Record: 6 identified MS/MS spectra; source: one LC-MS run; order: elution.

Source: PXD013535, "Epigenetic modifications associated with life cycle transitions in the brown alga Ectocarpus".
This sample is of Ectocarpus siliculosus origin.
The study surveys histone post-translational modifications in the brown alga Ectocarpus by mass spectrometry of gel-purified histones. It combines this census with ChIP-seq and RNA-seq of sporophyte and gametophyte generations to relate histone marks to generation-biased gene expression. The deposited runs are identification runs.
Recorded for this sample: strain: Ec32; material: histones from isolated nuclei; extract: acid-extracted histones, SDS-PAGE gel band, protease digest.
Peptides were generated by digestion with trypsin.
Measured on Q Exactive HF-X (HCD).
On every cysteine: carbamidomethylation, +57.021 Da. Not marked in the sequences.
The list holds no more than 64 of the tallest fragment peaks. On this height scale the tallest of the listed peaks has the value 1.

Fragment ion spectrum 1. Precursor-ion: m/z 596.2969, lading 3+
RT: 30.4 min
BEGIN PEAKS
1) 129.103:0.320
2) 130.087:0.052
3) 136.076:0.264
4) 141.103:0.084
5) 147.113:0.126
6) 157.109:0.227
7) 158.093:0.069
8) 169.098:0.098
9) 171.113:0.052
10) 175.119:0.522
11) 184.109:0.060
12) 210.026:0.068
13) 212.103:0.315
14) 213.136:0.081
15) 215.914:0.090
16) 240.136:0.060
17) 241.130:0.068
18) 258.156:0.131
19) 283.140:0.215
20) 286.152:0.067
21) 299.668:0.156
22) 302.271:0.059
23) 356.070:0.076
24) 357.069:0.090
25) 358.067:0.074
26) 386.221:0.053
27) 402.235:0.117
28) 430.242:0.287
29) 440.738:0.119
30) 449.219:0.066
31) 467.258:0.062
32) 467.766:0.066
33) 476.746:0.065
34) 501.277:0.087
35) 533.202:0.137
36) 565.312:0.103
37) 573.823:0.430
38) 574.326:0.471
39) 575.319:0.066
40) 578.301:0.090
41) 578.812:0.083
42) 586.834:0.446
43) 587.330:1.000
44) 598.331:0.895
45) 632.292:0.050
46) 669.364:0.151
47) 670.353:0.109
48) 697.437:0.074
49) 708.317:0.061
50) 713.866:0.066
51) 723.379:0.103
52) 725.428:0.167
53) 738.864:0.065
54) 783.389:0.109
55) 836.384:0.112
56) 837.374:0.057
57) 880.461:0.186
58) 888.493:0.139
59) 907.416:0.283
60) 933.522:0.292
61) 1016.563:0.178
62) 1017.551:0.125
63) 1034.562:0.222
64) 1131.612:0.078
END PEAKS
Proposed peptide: KESAYEAGAPNAPAPGTR [highly likely, 90%]
Mods: none; Elemental formula: C76H119N23O27; Precursor error: +2.4 ppm; Bond coverage: 8 of 17; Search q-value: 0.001; Species: Ectocarpus siliculosus
Ion assignments:
BEGIN PEAKS
1) 129.103:0.320 none
2) 130.087:0.052 none
3) 136.076:0.264 immonium Y
4) 141.103:0.084 none
5) 147.113:0.126 none
6) 157.109:0.227 y1-H2O
7) 158.093:0.069 y1-NH3
8) 169.098:0.098 none
9) 171.113:0.052 none
10) 175.119:0.522 y1
11) 184.109:0.060 none
12) 210.026:0.068 none
13) 212.103:0.315 none
14) 213.136:0.081 none
15) 215.914:0.090 none
16) 240.136:0.060 b2-H2O
17) 241.130:0.068 none
18) 258.156:0.131 y2-H2O
19) 283.140:0.215 APN internal
20) 286.152:0.067 none
21) 299.668:0.156 y6(2+)
22) 302.271:0.059 none
23) 356.070:0.076 none
24) 357.069:0.090 none
25) 358.067:0.074 none
26) 386.221:0.053 none
27) 402.235:0.117 none
28) 430.242:0.287 y4
29) 440.738:0.119 y9(2+)
30) 449.219:0.066 none
31) 467.258:0.062 none
32) 467.766:0.066 none
33) 476.746:0.065 none
34) 501.277:0.087 y5
35) 533.202:0.137 none
36) 565.312:0.103 none
37) 573.823:0.430 none
38) 574.326:0.471 none
39) 575.319:0.066 none
40) 578.301:0.090 none
41) 578.812:0.083 none
42) 586.834:0.446 none
43) 587.330:1.000 none
44) 598.331:0.895 y6
45) 632.292:0.050 none
46) 669.364:0.151 y7
47) 670.353:0.109 none
48) 697.437:0.074 none
49) 708.317:0.061 b6
50) 713.866:0.066 none
51) 723.379:0.103 none
52) 725.428:0.167 none
53) 738.864:0.065 none
54) 783.389:0.109 none
55) 836.384:0.112 b8
56) 837.374:0.057 none
57) 880.461:0.186 y9
58) 888.493:0.139 none
59) 907.416:0.283 b9
60) 933.522:0.292 none
61) 1016.563:0.178 none
62) 1017.551:0.125 none
63) 1034.562:0.222 none
64) 1131.612:0.078 none
END PEAKS

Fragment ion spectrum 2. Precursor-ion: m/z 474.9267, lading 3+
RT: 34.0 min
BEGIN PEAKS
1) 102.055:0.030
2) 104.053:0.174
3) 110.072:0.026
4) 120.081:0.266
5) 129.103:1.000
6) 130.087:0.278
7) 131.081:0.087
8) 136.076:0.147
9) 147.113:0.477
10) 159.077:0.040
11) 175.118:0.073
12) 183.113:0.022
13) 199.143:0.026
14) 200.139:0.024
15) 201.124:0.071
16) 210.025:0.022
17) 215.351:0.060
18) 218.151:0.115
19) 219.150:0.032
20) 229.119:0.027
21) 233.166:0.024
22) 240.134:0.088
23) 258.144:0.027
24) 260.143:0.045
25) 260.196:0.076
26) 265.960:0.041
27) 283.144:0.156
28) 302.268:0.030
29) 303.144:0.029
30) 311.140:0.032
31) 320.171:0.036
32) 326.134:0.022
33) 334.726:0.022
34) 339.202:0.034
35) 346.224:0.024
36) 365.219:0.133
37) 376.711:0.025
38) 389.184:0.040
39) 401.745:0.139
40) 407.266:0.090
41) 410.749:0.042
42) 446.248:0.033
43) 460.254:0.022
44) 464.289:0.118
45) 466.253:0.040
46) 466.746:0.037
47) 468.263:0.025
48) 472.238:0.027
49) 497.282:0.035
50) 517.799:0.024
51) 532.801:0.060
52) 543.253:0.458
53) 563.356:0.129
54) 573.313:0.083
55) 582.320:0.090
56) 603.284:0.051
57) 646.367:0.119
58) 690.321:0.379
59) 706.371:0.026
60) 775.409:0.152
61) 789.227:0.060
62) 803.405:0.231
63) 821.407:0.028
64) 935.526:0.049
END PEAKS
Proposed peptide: MKEVDEKVVFAK [almost certain, 99%]
Mods: none; Elemental formula: C64H107N15O19S; Precursor error: -0.4 ppm; Bond coverage: 10 of 11; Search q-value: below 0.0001; Species: Ectocarpus siliculosus
Ion assignments:
BEGIN PEAKS
1) 102.055:0.030 immonium E
2) 104.053:0.174 immonium M
3) 110.072:0.026 none
4) 120.081:0.266 immonium F
5) 129.103:1.000 y1-H2O
6) 130.087:0.278 y1-NH3
7) 131.081:0.087 none
8) 136.076:0.147 none
9) 147.113:0.477 y1
10) 159.077:0.040 none
11) 175.118:0.073 none
12) 183.113:0.022 y3(2+)
13) 199.143:0.026 none
14) 200.139:0.024 y2-H2O
15) 201.124:0.071 y2-NH3
16) 210.025:0.022 none
17) 215.351:0.060 none
18) 218.151:0.115 y2
19) 219.150:0.032 none
20) 229.119:0.027 none
21) 233.166:0.024 none
22) 240.134:0.088 none
23) 258.144:0.027 none
24) 260.143:0.045 b2
25) 260.196:0.076 none
26) 265.960:0.041 none
27) 283.144:0.156 none
28) 302.268:0.030 none
29) 303.144:0.029 none
30) 311.140:0.032 none
31) 320.171:0.036 none
32) 326.134:0.022 none
33) 334.726:0.022 none
34) 339.202:0.034 none
35) 346.224:0.024 none
36) 365.219:0.133 y3
37) 376.711:0.025 none
38) 389.184:0.040 b3
39) 401.745:0.139 y7-H2O(2+)
40) 407.266:0.090 none
41) 410.749:0.042 y7(2+)
42) 446.248:0.033 none
43) 460.254:0.022 none
44) 464.289:0.118 y4
45) 466.253:0.040 none
46) 466.746:0.037 none
47) 468.263:0.025 y8(2+)
48) 472.238:0.027 KEVD internal
49) 497.282:0.035 none
50) 517.799:0.024 y9(2+)
51) 532.801:0.060 none
52) 543.253:0.458 none
53) 563.356:0.129 y5
54) 573.313:0.083 y10-H2O(2+)
55) 582.320:0.090 y10(2+)
56) 603.284:0.051 b5
57) 646.367:0.119 y11(2+)
58) 690.321:0.379 none
59) 706.371:0.026 none
60) 775.409:0.152 none
61) 789.227:0.060 none
62) 803.405:0.231 none
63) 821.407:0.028 none
64) 935.526:0.049 y8
END PEAKS

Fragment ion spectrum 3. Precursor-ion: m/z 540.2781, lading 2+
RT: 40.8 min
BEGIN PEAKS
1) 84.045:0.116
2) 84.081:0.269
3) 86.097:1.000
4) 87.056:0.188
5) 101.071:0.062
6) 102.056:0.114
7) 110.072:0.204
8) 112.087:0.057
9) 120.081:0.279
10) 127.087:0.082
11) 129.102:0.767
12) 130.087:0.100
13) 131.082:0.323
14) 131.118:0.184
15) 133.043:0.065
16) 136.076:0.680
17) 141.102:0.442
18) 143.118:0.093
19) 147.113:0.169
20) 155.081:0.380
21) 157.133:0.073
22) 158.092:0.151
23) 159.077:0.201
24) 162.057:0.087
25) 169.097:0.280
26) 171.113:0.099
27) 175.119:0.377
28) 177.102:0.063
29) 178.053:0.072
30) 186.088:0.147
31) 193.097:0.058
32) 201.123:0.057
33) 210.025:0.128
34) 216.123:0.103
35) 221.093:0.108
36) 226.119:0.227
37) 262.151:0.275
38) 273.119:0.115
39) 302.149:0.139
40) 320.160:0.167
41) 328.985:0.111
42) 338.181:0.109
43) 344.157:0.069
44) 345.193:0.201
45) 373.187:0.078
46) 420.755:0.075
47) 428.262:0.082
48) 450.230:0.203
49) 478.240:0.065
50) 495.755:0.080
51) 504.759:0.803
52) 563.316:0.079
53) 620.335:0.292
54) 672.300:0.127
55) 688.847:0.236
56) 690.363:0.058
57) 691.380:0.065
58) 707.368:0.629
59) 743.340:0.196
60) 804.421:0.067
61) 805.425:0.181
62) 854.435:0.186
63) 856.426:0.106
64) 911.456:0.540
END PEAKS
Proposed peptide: APGFSGITSSR [almost certain, 99%]
Mods: none; Elemental formula: C46H74N14O16; Precursor error: +0.9 ppm; Bond coverage: 9 of 10; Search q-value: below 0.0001; Species: Ectocarpus siliculosus
Ion assignments:
BEGIN PEAKS
1) 84.045:0.116 none
2) 84.081:0.269 none
3) 86.097:1.000 immonium L/I
4) 87.056:0.188 none
5) 101.071:0.062 none
6) 102.056:0.114 none
7) 110.072:0.204 none
8) 112.087:0.057 immonium R-NH3
9) 120.081:0.279 immonium F
10) 127.087:0.082 PG-CO internal
11) 129.102:0.767 none
12) 130.087:0.100 none
13) 131.082:0.323 none
14) 131.118:0.184 none
15) 133.043:0.065 none
16) 136.076:0.680 none
17) 141.102:0.442 a2
18) 143.118:0.093 GI-CO internal
19) 147.113:0.169 none
20) 155.081:0.380 PG internal
21) 157.133:0.073 none
22) 158.092:0.151 y1-NH3
23) 159.077:0.201 none
24) 162.057:0.087 none
25) 169.097:0.280 b2
26) 171.113:0.099 GI internal
27) 175.119:0.377 y1
28) 177.102:0.063 none
29) 178.053:0.072 none
30) 186.088:0.147 none
31) 193.097:0.058 none
32) 201.123:0.057 none
33) 210.025:0.128 none
34) 216.123:0.103 none
35) 221.093:0.108 none
36) 226.119:0.227 b3
37) 262.151:0.275 y2
38) 273.119:0.115 none
39) 302.149:0.139 PGF internal
40) 320.160:0.167 none
41) 328.985:0.111 none
42) 338.181:0.109 none
43) 344.157:0.069 none
44) 345.193:0.201 a4
45) 373.187:0.078 b4
46) 420.755:0.075 none
47) 428.262:0.082 none
48) 450.230:0.203 y4
49) 478.240:0.065 none
50) 495.755:0.080 y10-H2O(2+)
51) 504.759:0.803 y10(2+)
52) 563.316:0.079 y5
53) 620.335:0.292 y6
54) 672.300:0.127 none
55) 688.847:0.236 none
56) 690.363:0.058 none
57) 691.380:0.065 none
58) 707.368:0.629 y7
59) 743.340:0.196 none
60) 804.421:0.067 none
61) 805.425:0.181 none
62) 854.435:0.186 y8
63) 856.426:0.106 none
64) 911.456:0.540 y9
END PEAKS

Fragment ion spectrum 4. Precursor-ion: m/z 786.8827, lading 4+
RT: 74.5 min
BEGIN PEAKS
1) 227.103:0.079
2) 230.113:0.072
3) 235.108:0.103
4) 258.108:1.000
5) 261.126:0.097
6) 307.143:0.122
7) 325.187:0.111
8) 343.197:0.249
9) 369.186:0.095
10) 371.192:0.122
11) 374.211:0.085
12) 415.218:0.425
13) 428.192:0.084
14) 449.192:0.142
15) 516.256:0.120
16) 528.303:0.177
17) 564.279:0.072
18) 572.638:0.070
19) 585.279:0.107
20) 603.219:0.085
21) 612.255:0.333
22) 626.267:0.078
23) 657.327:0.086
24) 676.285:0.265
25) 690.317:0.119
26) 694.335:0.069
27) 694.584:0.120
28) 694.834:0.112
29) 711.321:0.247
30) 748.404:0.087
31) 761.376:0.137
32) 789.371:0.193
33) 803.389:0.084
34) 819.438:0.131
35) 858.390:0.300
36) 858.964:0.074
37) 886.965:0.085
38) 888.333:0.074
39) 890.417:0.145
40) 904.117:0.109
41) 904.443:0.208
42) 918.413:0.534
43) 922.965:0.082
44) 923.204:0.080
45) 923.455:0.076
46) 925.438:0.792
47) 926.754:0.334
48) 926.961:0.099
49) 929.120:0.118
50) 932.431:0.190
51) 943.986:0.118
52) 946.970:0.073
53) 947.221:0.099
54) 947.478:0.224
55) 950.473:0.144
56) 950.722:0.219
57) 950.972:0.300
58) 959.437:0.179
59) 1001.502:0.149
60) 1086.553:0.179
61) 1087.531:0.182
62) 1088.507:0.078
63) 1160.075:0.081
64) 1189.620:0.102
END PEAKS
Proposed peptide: ADAIPDGWM[Oxidation]GLDNGPEATKEIQAALKECK [highly likely, 90%]
Mods: oxidation on M9; Elemental formula: C134H214N36O47S2; Precursor error: +3.6 ppm; Bond coverage: 13 of 28; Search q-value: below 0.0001; Species: Ectocarpus siliculosus
Ion assignments:
BEGIN PEAKS
1) 227.103:0.079 none
2) 230.113:0.072 a3
3) 235.108:0.103 none
4) 258.108:1.000 b3
5) 261.126:0.097 none
6) 307.143:0.122 y2
7) 325.187:0.111 none
8) 343.197:0.249 a4
9) 369.186:0.095 none
10) 371.192:0.122 b4
11) 374.211:0.085 none
12) 415.218:0.425 none
13) 428.192:0.084 none
14) 449.192:0.142 none
15) 516.256:0.120 none
16) 528.303:0.177 none
17) 564.279:0.072 y4
18) 572.638:0.070 y15(3+)
19) 585.279:0.107 none
20) 603.219:0.085 PDGWM[Oxidation] internal
21) 612.255:0.333 none
22) 626.267:0.078 none
23) 657.327:0.086 none
24) 676.285:0.265 none
25) 690.317:0.119 none
26) 694.335:0.069 none
27) 694.584:0.120 none
28) 694.834:0.112 none
29) 711.321:0.247 none
30) 748.404:0.087 y6
31) 761.376:0.137 none
32) 789.371:0.193 none
33) 803.389:0.084 none
34) 819.438:0.131 y7
35) 858.390:0.300 none
36) 858.964:0.074 none
37) 886.965:0.085 y16(2+)
38) 888.333:0.074 none
39) 890.417:0.145 none
40) 904.117:0.109 none
41) 904.443:0.208 none
42) 918.413:0.534 none
43) 922.965:0.082 none
44) 923.204:0.080 none
45) 923.455:0.076 none
46) 925.438:0.792 y25(3+)
47) 926.754:0.334 none
48) 926.961:0.099 none
49) 929.120:0.118 none
50) 932.431:0.190 none
51) 943.986:0.118 y17(2+)
52) 946.970:0.073 none
53) 947.221:0.099 none
54) 947.478:0.224 none
55) 950.473:0.144 none
56) 950.722:0.219 none
57) 950.972:0.300 none
58) 959.437:0.179 none
59) 1001.502:0.149 y18(2+)
60) 1086.553:0.179 y20(2+)
61) 1087.531:0.182 none
62) 1088.507:0.078 none
63) 1160.075:0.081 y21(2+)
64) 1189.620:0.102 y10
END PEAKS

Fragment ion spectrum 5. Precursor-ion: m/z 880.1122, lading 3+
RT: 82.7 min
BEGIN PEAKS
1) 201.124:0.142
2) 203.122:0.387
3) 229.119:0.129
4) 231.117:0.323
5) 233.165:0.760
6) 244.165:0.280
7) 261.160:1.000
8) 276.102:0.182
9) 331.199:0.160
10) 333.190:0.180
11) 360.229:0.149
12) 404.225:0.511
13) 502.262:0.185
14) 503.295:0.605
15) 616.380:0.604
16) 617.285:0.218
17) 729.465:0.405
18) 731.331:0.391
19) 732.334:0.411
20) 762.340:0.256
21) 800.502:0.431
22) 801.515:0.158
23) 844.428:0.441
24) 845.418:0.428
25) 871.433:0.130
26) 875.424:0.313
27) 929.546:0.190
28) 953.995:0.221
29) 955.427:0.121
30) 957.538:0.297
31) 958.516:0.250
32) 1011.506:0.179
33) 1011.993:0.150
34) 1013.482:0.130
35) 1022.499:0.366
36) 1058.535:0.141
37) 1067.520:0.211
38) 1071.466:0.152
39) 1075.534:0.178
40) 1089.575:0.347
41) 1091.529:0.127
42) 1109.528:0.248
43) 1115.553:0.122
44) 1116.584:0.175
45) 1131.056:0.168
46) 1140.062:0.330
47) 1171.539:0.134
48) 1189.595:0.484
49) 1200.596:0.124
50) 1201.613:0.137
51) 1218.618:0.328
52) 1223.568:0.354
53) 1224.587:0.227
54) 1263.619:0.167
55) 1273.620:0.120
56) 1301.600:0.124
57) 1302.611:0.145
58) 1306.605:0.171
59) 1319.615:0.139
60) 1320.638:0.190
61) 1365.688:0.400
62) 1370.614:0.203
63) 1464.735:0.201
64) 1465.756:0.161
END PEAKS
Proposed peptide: IFVEQDGQEKVFECEALLVATGR [almost certain, 99%]
Mods: only the fixed ones; Elemental formula: C116H184N30O38S; Precursor error: +1.5 ppm; Bond coverage: 15 of 22; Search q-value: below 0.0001; Species: Ectocarpus siliculosus
Ion assignments:
BEGIN PEAKS
1) 201.124:0.142 VE-CO internal
2) 203.122:0.387 none
3) 229.119:0.129 VE internal
4) 231.117:0.323 none
5) 233.165:0.760 a2
6) 244.165:0.280 none
7) 261.160:1.000 b2
8) 276.102:0.182 none
9) 331.199:0.160 none
10) 333.190:0.180 y3
11) 360.229:0.149 b3
12) 404.225:0.511 y4
13) 502.262:0.185 none
14) 503.295:0.605 y5
15) 616.380:0.604 y6
16) 617.285:0.218 none
17) 729.465:0.405 y7
18) 731.331:0.391 none
19) 732.334:0.411 none
20) 762.340:0.256 none
21) 800.502:0.431 y8
22) 801.515:0.158 none
23) 844.428:0.441 none
24) 845.418:0.428 none
25) 871.433:0.130 none
26) 875.424:0.313 none
27) 929.546:0.190 y9
28) 953.995:0.221 y17(2+)
29) 955.427:0.121 none
30) 957.538:0.297 none
31) 958.516:0.250 none
32) 1011.506:0.179 y18(2+)
33) 1011.993:0.150 none
34) 1013.482:0.130 none
35) 1022.499:0.366 none
36) 1058.535:0.141 none
37) 1067.520:0.211 none
38) 1071.466:0.152 none
39) 1075.534:0.178 y19(2+)
40) 1089.575:0.347 y10
41) 1091.529:0.127 none
42) 1109.528:0.248 none
43) 1115.553:0.122 none
44) 1116.584:0.175 none
45) 1131.056:0.168 y20-H2O(2+)
46) 1140.062:0.330 y20(2+)
47) 1171.539:0.134 none
48) 1189.595:0.484 y21(2+)
49) 1200.596:0.124 none
50) 1201.613:0.137 none
51) 1218.618:0.328 y11
52) 1223.568:0.354 none
53) 1224.587:0.227 none
54) 1263.619:0.167 none
55) 1273.620:0.120 none
56) 1301.600:0.124 none
57) 1302.611:0.145 none
58) 1306.605:0.171 none
59) 1319.615:0.139 none
60) 1320.638:0.190 none
61) 1365.688:0.400 y12
62) 1370.614:0.203 none
63) 1464.735:0.201 none
64) 1465.756:0.161 none
END PEAKS

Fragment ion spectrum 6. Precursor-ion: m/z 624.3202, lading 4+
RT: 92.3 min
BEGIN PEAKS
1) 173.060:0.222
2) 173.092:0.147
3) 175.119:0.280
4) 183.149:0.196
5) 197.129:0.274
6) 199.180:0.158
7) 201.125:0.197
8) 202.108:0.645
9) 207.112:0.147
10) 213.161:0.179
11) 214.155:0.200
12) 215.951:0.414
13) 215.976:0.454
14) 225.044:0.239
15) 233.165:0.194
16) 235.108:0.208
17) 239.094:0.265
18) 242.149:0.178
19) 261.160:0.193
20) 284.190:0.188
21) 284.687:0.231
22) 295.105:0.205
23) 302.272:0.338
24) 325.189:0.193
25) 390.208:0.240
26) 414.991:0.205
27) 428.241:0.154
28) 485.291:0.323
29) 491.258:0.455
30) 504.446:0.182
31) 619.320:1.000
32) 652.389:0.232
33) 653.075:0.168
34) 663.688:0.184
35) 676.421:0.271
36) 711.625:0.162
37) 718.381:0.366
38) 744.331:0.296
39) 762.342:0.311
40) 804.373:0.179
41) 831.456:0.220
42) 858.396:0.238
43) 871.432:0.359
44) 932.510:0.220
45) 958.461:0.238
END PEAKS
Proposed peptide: DSGKWSTPVQIAYETLVQTTNR [highly likely, 90%]
Mods: none; Elemental formula: C109H172N30O37; Precursor error: +0.7 ppm; Bond coverage: 9 of 21; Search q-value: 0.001; Species: Ectocarpus siliculosus
Ion assignments:
BEGIN PEAKS
1) 173.060:0.222 none
2) 173.092:0.147 none
3) 175.119:0.280 y1
4) 183.149:0.196 none
5) 197.129:0.274 none
6) 199.180:0.158 none
7) 201.125:0.197 none
8) 202.108:0.645 none
9) 207.112:0.147 none
10) 213.161:0.179 none
11) 214.155:0.200 none
12) 215.951:0.414 none
13) 215.976:0.454 none
14) 225.044:0.239 none
15) 233.165:0.194 none
16) 235.108:0.208 none
17) 239.094:0.265 none
18) 242.149:0.178 none
19) 261.160:0.193 none
20) 284.190:0.188 none
21) 284.687:0.231 none
22) 295.105:0.205 none
23) 302.272:0.338 none
24) 325.189:0.193 none
25) 390.208:0.240 y3
26) 414.991:0.205 none
27) 428.241:0.154 none
28) 485.291:0.323 none
29) 491.258:0.455 y4
30) 504.446:0.182 none
31) 619.320:1.000 y5
32) 652.389:0.232 none
33) 653.075:0.168 none
34) 663.688:0.184 none
35) 676.421:0.271 none
36) 711.625:0.162 none
37) 718.381:0.366 y6
38) 744.331:0.296 b7-H2O
39) 762.342:0.311 b7
40) 804.373:0.179 none
41) 831.456:0.220 y7
42) 858.396:0.238 none
43) 871.432:0.359 none
44) 932.510:0.220 y8
45) 958.461:0.238 b9
END PEAKS